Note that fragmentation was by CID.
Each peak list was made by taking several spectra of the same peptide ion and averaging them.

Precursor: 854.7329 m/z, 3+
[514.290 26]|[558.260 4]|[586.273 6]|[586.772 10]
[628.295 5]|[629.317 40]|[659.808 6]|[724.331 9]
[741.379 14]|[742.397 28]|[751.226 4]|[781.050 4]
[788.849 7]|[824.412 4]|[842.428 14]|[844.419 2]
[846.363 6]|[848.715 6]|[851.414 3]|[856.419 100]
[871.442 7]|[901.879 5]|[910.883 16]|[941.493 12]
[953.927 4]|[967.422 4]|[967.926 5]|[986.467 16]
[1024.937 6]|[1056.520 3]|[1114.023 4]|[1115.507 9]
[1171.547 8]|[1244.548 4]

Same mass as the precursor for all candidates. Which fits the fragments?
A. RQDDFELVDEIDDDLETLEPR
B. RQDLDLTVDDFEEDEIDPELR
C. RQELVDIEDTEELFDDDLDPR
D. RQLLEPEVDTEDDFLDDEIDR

B. Count the b and y ions that match: 2 for A, 23 for B, 1 for C and 1 for D.

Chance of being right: 99%
Peak labels:
ion	m/z
y4	514.290
y5	629.317
y6	742.397
y7	871.442
y8	986.467
y9	1115.507
y9^2+	558.260
y10	1244.548
y16^2+	967.926
b5	628.295
b6	741.379
b7	842.428
b8	941.493
b9	1056.520
b10	1171.547
b10^2+	586.273
b11^2+	659.808
b12^2+	724.331
b13^2+	788.849
b14^2+	846.363
b15^2+	910.883
b16^2+	967.422
b17^2+	1024.937
b7-H2O	824.412
b15-H2O^2+	901.879
precursor-H2O^3+	848.715